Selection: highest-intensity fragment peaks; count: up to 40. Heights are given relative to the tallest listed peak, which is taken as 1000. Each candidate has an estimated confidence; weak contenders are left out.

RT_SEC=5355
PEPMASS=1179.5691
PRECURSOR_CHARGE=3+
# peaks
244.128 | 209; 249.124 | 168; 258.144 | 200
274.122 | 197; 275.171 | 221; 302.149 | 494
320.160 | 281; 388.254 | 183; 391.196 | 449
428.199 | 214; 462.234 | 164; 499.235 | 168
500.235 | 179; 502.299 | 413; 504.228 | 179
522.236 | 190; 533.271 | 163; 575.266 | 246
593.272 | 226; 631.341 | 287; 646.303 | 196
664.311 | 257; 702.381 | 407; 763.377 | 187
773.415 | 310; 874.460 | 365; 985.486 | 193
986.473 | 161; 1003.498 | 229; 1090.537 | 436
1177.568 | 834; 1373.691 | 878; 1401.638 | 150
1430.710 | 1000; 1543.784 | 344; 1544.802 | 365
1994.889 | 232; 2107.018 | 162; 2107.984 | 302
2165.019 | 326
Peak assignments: 244.128 internal TAA; 249.124 b2; 258.144 y2-17; 274.122 internal AAM; 275.171 y2; 302.149 b3-18; 320.160 b3; 388.254 y3; 391.196 b4; 500.235 internal PVSSE; 502.299 y4; 504.228 b5-18; 522.236 b5; 575.266 b6-18; 593.272 b6; 631.341 y5; 646.303 b7-18; 664.311 b7; 702.381 y6; 763.377 b8; 773.415 y7; 874.460 y8; 985.486 y9-18; 986.473 y9-17; 1003.498 y9; 1090.537 y10; 1177.568 y11; 1373.691 y13; 1430.710 y14; 1543.784 y15
Peptide call: FTAAMAAVEATDPMRDDTVLGPVSSETAAENLQK
Confidence: 99%
Not ruled out: none close
Elemental formula: C149H242N40O55S2
Precursor error: +1.2 ppm
Intensity explained: 82%
Bonds covered: 20 of 33
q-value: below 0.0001
Residues whose order the peaks leave open: F1-T2, E9-V19, P22-V23, Q33-K34

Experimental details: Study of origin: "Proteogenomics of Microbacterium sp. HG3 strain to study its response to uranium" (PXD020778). Species of origin: Microbacterium sp. Conditions of this sample: strain: HG3. The proteins underwent trypsin digestion. Acquisition was done on Q Exactive HF.